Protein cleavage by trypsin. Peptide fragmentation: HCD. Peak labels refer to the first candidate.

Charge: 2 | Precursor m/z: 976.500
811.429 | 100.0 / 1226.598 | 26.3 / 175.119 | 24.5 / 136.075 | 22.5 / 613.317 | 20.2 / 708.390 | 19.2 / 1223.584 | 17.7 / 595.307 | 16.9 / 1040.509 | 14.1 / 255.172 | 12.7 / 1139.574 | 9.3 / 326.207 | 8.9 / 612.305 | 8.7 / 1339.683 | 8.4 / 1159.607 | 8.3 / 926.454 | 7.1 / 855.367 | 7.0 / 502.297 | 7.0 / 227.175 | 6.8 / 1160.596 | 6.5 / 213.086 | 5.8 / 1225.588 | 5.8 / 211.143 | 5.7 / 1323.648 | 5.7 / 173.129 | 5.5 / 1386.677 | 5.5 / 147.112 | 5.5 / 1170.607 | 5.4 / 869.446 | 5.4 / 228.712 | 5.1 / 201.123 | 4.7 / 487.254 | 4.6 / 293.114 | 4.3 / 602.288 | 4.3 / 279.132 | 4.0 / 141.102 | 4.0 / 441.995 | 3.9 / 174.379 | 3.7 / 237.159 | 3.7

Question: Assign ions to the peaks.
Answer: {"internal LS-CO": 173.13, "y_1": 175.12, "internal LS": 201.12, "internal DP": 213.09, "a_2": 227.18, "b_2-H2O": 237.16, "b_2": 255.17, "b_3": 326.21, "y_4": 502.30, "b_6-H2O": 595.31, "b_6": 613.32, "b_7-H2O": 708.39, "y_7": 811.43, "y_8": 926.45, "y_10": 1139.57, "y_11": 1226.60, "y_12": 1339.68}

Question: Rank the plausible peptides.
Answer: (ac)-VLAGETLSVNDPPDVLDR
Conf.: very strong, 99%
Runners-up: n/a

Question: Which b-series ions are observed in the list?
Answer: b2, b3 and b6.